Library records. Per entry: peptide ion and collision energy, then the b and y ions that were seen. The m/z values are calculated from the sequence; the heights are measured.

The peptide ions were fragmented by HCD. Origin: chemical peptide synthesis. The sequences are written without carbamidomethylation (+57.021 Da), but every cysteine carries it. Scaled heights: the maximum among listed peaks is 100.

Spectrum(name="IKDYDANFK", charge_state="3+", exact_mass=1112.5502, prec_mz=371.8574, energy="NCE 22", peak_mz=np.array([147.113, 240.134, 242.186, 294.181, 297.648, 318.155, 353.674, 357.213, 408.224, 479.261, 500.740, 520.277, 594.288, 635.304, 706.341, 757.352, 820.384, 872.378]), rel=np.array([7, 5, 2, 17, 1, 18, 4, 3, 28, 41, 100, 4, 13, 14, 3, 4, 1, 9]), label=["y(1)+", "y(4)++", "b(2)+", "y(2)+", "y(5)++", "b(5)++", "b(6)++", "b(3)+", "y(3)+", "y(4)+", "y(8)++", "b(4)+", "y(5)+", "b(5)+", "b(6)+", "y(6)+", "b(7)+", "y(7)+"])

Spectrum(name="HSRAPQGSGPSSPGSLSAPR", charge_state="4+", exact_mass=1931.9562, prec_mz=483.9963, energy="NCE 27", peak_mz=np.array([175.119, 225.098, 272.172, 343.209, 367.688, 392.719, 411.204, 430.241, 435.209, 436.235, 439.715, 464.220, 488.241, 530.925, 531.757, 543.325, 575.273, 630.357, 652.311, 677.348, 687.378, 695.827, 734.369, 784.431, 821.401, 878.423, 1149.540]), rel=np.array([3, 2, 11, 16, 1, 83, 5, 100, 4, 3, 38, 2, 7, 2, 34, 25, 77, 25, 18, 3, 44, 17, 2, 24, 4, 7, 1]), label=["y(1)+", "b(2)+", "y(2)+", "y(3)+", "b(7)++", "y(8)++", "b(8)++", "y(4)+", "b(14)+++", "y(9)++", "b(9)++", "b(15)+++", "b(10)++", "b(17)+++", "b(11)++", "y(5)+", "b(12)++", "y(6)+", "b(14)++", "b(6)+", "y(7)+", "b(15)++", "b(7)+", "y(8)+", "b(8)+", "b(9)+", "b(12)+"])

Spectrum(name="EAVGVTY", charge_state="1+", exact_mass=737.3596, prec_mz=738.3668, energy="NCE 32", peak_mz=np.array([182.081, 201.087, 283.129, 300.155, 357.177, 382.197, 456.245, 538.287, 557.293]), rel=np.array([17, 52, 86, 21, 100, 3, 16, 4, 3]), label=["y(1)+", "b(2)+", "y(2)+", "b(3)+", "b(4)+", "y(3)+", "b(5)+", "y(5)+", "b(6)+"])

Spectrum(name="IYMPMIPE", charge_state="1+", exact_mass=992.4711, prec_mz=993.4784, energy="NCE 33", peak_mz=np.array([245.113, 277.155, 358.197, 408.195, 489.238, 505.248, 586.291, 717.331]), rel=np.array([3, 26, 100, 6, 10, 7, 9, 4]), label=["y(2)+", "b(2)+", "y(3)+", "b(3)+", "y(4)+", "b(4)+", "y(5)+", "y(6)+"])

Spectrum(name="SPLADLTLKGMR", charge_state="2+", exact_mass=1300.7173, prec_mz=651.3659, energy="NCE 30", peak_mz=np.array([175.119, 185.092, 298.176, 363.181, 369.213, 409.749, 467.263, 484.240, 491.276, 502.781, 559.324, 597.324, 604.360, 607.850, 698.372, 705.408, 818.492, 933.519, 1004.556, 1117.640, 1127.613]), rel=np.array([27, 43, 50, 32, 22, 2, 15, 27, 22, 30, 30, 10, 22, 52, 2, 55, 50, 98, 100, 50, 2]), label=["y(1)+", "b(2)+", "b(3)+", "y(3)+", "b(4)+", "y(7)++", "y(8)++", "b(5)+", "y(4)+", "y(9)++", "y(10)++", "b(6)+", "y(5)+", "y(11)++", "b(7)+", "y(6)+", "y(7)+", "y(8)+", "y(9)+", "y(10)+", "b(11)+"])

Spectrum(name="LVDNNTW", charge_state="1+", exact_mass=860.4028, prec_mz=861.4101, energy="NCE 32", peak_mz=np.array([205.097, 213.160, 306.145, 328.187, 442.230, 556.273, 657.320]), rel=np.array([29, 100, 55, 62, 47, 59, 28]), label=["y(1)+", "b(2)+", "y(2)+", "b(3)+", "b(4)+", "b(5)+", "b(6)+"])

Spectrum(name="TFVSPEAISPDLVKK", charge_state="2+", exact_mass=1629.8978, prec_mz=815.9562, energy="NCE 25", peak_mz=np.array([147.113, 249.123, 275.208, 348.192, 374.276, 435.224, 487.360, 532.277, 598.848, 642.364, 661.319, 691.898, 699.440, 732.356, 765.432, 786.472, 845.440, 899.556, 932.472, 970.593, 1099.636, 1144.552, 1196.688, 1257.636, 1283.721, 1356.705, 1382.789, 1484.800]), rel=np.array([6, 82, 12, 42, 5, 34, 8, 2, 73, 74, 3, 37, 18, 7, 4, 44, 10, 19, 4, 14, 9, 2, 100, 2, 46, 4, 14, 2]), label=["y(1)+", "b(2)+", "y(2)+", "b(3)+", "y(3)+", "b(4)+", "y(4)+", "b(5)+", "y(11)++", "y(12)++", "b(6)+", "y(13)++", "y(6)+", "b(7)+", "y(14)++", "y(7)+", "b(8)+", "y(8)+", "b(9)+", "y(9)+", "y(10)+", "b(11)+", "y(11)+", "b(12)+", "y(12)+", "b(13)+", "y(13)+", "b(14)+"])

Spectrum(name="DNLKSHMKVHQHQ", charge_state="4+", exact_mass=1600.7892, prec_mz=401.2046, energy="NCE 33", peak_mz=np.array([147.076, 230.077, 275.130, 284.135, 324.664, 348.843, 377.854, 412.194, 420.552, 454.232, 458.247, 485.914, 496.261, 522.761, 549.253, 566.277, 630.325, 648.321, 686.867, 776.416, 907.457]), rel=np.array([100, 44, 9, 44, 10, 10, 20, 14, 21, 26, 45, 8, 17, 24, 32, 74, 57, 21, 13, 12, 15]), label=["y(1)+", "b(2)+", "y(4)++", "y(2)+", "y(5)++", "y(8)+++", "y(9)+++", "y(3)+", "y(10)+++", "y(7)++", "y(11)+++", "b(12)+++", "y(12)+++", "y(8)++", "y(4)+", "y(9)++", "y(10)++", "y(5)+", "y(11)++", "y(6)+", "y(7)+"])

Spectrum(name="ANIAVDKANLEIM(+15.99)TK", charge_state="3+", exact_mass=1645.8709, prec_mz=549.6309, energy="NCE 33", peak_mz=np.array([147.113, 186.087, 248.160, 299.171, 370.208, 395.196, 508.280, 532.294, 589.808, 637.323, 639.342, 674.861, 712.399, 731.403, 750.407, 864.450, 935.487, 1063.582, 1178.609]), rel=np.array([8, 100, 13, 19, 3, 13, 13, 15, 19, 11, 23, 38, 2, 9, 6, 11, 14, 2, 4]), label=["y(1)+", "b(2)+", "y(2)+", "b(3)+", "b(4)+", "y(3)+", "y(4)+", "y(9)++", "y(10)++", "y(5)+", "y(11)++", "y(12)++", "b(7)+", "y(13)++", "y(6)+", "y(7)+", "y(8)+", "y(9)+", "y(10)+"])

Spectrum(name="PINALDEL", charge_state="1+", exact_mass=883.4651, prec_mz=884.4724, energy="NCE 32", peak_mz=np.array([211.144, 261.145, 325.187, 376.171, 396.224, 489.255, 509.308, 624.335, 674.336, 753.378]), rel=np.array([29, 2, 75, 3, 100, 3, 16, 23, 2, 8]), label=["b(2)+", "y(2)+", "b(3)+", "y(3)+", "b(4)+", "y(4)+", "b(5)+", "b(6)+", "y(6)+", "b(7)+"])

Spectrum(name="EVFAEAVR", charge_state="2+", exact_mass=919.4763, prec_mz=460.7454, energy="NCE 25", peak_mz=np.array([175.119, 229.118, 273.156, 274.187, 345.224, 346.690, 376.187, 447.224, 474.267, 545.304, 692.373]), rel=np.array([9, 25, 3, 8, 36, 47, 4, 4, 65, 69, 100]), label=["y(1)+", "b(2)+", "y(5)++", "y(2)+", "y(3)+", "y(6)++", "b(3)+", "b(4)+", "y(4)+", "y(5)+", "y(6)+"])

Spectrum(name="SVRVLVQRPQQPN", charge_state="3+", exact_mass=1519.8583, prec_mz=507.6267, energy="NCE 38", peak_mz=np.array([133.061, 187.108, 230.114, 278.184, 327.719, 343.209, 391.748, 442.277, 469.798, 518.325, 555.361, 582.354, 646.383, 654.430, 782.488, 867.443, 1163.701]), rel=np.array([14, 6, 100, 4, 2, 12, 1, 11, 31, 6, 36, 89, 73, 14, 5, 1, 1]), label=["y(1)+", "b(2)+", "y(2)+", "b(5)++", "b(6)++", "b(3)+", "b(7)++", "b(4)+", "b(8)++", "b(9)++", "b(5)+", "b(10)++", "b(11)++", "b(6)+", "b(7)+", "y(7)+", "b(10)+"])

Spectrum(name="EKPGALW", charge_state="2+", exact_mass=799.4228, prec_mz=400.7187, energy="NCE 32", peak_mz=np.array([205.097, 258.145, 318.181, 483.256, 596.340]), rel=np.array([100, 31, 12, 46, 31]), label=["y(1)+", "b(2)+", "y(2)+", "b(5)+", "b(6)+"])

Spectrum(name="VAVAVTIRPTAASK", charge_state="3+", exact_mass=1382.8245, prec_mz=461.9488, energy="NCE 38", peak_mz=np.array([147.113, 171.113, 234.145, 270.181, 305.182, 341.218, 376.219, 422.256, 472.780, 522.314, 557.833, 574.320, 607.367, 642.885, 730.421, 843.505, 944.552, 1043.621, 1114.658]), rel=np.array([25, 100, 30, 8, 7, 3, 3, 1, 9, 13, 20, 7, 6, 2, 4, 7, 25, 11, 13]), label=["y(1)+", "b(2)+", "y(2)+", "b(3)+", "y(3)+", "b(4)+", "y(4)+", "y(8)++", "y(9)++", "y(10)++", "y(11)++", "y(6)+", "y(12)++", "y(13)++", "y(7)+", "y(8)+", "y(9)+", "y(10)+", "y(11)+"])